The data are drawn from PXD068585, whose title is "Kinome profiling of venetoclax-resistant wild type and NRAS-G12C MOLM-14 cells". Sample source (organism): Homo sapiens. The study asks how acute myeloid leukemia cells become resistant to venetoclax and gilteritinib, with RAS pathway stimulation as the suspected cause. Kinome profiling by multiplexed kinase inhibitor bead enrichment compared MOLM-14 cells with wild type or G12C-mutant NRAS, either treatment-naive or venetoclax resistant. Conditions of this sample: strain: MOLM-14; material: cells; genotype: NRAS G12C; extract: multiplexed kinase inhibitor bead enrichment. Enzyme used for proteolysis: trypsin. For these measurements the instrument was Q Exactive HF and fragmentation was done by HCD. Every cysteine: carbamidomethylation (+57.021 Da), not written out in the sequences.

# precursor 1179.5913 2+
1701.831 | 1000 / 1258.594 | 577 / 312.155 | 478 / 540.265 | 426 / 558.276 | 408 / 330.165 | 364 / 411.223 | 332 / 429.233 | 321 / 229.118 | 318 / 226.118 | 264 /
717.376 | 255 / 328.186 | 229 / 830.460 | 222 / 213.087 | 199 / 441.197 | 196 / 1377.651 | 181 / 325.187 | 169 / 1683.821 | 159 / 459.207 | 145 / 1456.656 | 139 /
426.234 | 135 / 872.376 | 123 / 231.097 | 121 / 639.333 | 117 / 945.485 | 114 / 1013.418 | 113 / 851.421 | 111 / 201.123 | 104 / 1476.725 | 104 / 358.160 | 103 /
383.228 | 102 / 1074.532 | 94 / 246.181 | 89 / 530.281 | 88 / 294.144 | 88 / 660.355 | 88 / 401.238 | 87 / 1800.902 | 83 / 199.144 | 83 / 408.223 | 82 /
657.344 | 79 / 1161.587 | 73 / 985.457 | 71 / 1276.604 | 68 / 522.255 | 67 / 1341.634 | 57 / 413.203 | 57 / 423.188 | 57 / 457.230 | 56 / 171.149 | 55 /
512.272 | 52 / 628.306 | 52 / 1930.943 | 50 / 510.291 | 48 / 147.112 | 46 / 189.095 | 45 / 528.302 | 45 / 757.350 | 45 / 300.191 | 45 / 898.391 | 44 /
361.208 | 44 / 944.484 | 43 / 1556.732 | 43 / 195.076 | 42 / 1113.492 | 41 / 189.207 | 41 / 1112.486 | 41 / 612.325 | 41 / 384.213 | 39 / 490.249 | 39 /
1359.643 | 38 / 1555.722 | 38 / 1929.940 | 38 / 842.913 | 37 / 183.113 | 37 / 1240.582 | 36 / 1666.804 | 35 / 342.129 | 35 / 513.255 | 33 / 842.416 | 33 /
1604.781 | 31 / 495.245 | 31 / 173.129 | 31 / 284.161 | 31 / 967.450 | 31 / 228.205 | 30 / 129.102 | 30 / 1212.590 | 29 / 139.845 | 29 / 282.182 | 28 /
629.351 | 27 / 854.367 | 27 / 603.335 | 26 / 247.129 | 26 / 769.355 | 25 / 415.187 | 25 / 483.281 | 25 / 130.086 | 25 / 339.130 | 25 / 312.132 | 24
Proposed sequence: ETVVEVPQVTW[Oxidation]EDIGGLEDVK
ID confidence: 90%
Not ruled out: none close
Mods: oxidation on W11 | Precursor error: +1.8 ppm | Intensity explained: 77% | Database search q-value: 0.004 | Observed mass: 2357.168 Da | Order not shown by the fragments: E1-T2
Annotated peaks:
ion	m/z
y1-H2O	129.102
y1-NH3	130.086
y1	147.112
int. VV-CO	171.149
int. TV-CO	173.129
int. TV-H2O	183.113
int. VV	199.144
int. TV	201.123
b2-H2O	213.087
int. PQ	226.118
int. VE	229.118
b2	231.097
y2	246.181
int. TVV-H2O	282.182
int. TVV	300.191
b3-H2O	312.155
int. VPQ	325.187
int. VVE	328.186
b3	330.165
int. EDI	358.160
y3	361.208
a4	401.238
b4-H2O	411.223
int. PQVT	426.234
b4	429.233
int. LEDV	457.230
y4	490.249
a5	530.281
b5-H2O	540.265
b5	558.276
y5	603.335
int. PQVTW[Oxidation]	628.306
a6	629.351
b6-H2O	639.333
b6	657.344
y6	660.355
y7	717.376
int. PQVTW[Oxidation]E	757.350
y8	830.460
y15-H2O++	842.416
y15-NH3++	842.913
y15++	851.421
y9	945.485
y10	1074.532
y11-H2O	1258.594
y11	1276.604
y12-H2O	1359.643
y12	1377.651
y13	1476.725
y14	1604.781
y15-H2O	1683.821
y15	1701.831
y16	1800.902
y17	1929.940
y17 13C	1930.943